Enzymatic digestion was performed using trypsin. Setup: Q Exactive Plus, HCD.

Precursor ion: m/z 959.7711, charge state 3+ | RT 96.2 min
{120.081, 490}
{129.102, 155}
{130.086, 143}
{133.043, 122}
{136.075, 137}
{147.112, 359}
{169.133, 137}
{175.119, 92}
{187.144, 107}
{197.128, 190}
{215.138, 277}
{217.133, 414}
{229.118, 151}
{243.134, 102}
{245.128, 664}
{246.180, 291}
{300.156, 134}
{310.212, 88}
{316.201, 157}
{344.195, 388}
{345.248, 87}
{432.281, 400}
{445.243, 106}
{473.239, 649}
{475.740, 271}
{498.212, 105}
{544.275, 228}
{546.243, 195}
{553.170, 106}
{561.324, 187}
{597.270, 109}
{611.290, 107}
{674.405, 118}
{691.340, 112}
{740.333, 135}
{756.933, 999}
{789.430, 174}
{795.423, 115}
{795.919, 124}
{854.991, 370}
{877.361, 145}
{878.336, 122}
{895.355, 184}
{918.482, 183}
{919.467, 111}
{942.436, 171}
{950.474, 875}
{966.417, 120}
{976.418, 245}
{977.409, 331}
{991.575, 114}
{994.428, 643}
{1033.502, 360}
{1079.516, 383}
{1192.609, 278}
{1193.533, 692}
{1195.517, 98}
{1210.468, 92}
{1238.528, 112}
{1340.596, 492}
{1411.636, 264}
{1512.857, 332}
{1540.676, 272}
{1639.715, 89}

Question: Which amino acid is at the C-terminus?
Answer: It is lysine (K).

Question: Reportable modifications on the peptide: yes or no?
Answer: Yes, report carbamidomethylation on C4 and carbamidomethylation on C16.

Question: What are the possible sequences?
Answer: TLYC(cam)NDAGVPFVEAFC(cam)DEDLESVVK (prob. 99%)

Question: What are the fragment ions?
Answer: imm. F = 120.081, y1-H2O = 129.102, y1-NH3 = 130.086, imm. C(cam) = 133.043, imm. Y = 136.075, y1 = 147.112, a2 = 187.144, b2-H2O = 197.128, b2 = 215.138, internal PF-CO = 217.133, internal VE = 229.118, internal LE = 243.134, internal PF = 245.128, y2 = 246.180, internal VEA = 300.156, internal VPF = 344.195, y3 = 345.248, y4 = 432.281, internal PFVE = 473.239, internal PFVEA = 544.275, internal YC(cam)ND = 553.170, y5 = 561.324, y10^2 = 597.270, y6 = 674.405, internal PFVEAF = 691.340, y7 = 789.430, b8-NH3 = 878.336, b8 = 895.355, y8 = 918.482, y16^2 = 942.436, b9-H2O = 976.418, b9-NH3 = 977.409, b9 = 994.428, y9 = 1033.502, y10 = 1193.533, y11 = 1340.596, y12 = 1411.636, y13 = 1540.676